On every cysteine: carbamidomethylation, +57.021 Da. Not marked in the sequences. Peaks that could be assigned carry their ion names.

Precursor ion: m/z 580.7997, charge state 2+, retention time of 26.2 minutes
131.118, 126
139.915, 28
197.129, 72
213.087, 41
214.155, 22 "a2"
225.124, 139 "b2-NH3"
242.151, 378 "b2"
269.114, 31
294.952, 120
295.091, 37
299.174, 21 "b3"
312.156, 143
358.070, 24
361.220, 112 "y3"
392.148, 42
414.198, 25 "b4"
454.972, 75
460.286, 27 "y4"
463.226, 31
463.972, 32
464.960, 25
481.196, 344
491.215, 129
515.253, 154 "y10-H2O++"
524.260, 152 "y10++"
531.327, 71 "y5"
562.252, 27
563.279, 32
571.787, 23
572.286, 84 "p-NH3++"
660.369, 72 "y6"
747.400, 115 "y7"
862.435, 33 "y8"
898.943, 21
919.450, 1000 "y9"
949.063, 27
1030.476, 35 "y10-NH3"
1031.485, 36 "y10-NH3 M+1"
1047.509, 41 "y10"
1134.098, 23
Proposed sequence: IQGDSEAVSVR
How sure: firm
Chemical formula: C47H81N15O19 | Theoretical neutral mass: 1159.5833 Da | Precursor error: +1.3 ppm | Cleavages seen: 8 of 10 | Organism: Homo sapiens | Precursor neutral mass: 1159.585 Da

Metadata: Organism(s): Homo sapiens. Precursors were fragmented using HCD.